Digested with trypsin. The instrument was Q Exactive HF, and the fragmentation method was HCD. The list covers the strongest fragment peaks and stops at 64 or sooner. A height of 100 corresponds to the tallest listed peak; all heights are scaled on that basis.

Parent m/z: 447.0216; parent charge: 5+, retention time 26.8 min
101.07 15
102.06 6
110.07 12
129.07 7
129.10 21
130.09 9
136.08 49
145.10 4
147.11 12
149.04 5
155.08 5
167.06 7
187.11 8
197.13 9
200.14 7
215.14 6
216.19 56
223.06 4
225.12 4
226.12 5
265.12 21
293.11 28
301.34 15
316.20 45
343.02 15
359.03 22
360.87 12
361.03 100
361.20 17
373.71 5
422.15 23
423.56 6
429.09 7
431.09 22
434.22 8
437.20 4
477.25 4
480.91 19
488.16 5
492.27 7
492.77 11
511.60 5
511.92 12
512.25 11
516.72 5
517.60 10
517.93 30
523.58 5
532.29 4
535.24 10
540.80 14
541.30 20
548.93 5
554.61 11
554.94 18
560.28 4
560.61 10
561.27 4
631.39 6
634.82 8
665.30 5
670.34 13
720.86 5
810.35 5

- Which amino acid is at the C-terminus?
  Lysine, written K.

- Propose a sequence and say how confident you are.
  YEELQQTAGRHGDDLRNTK - secure, 99%

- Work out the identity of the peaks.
  136.08  immonium Y
316.20  y5^2+
293.11  b2
422.15  b3
265.12  a2
129.10  y1-H2O
480.91  y13^3+
101.07  immonium Q
670.34  y12^2+
110.07  immonium H
147.11  y1
535.24  b4
130.09  y1-NH3
634.82  y11^2+
102.06  immonium E
423.56  y11^3+
631.39  y5
373.71  y6^2+
720.86  y13^2+

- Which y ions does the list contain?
  y1, y5, y6, y11, y12 and y13.

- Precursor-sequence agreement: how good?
  Theory gives m/z 447.0218; the error is then -0.5 ppm.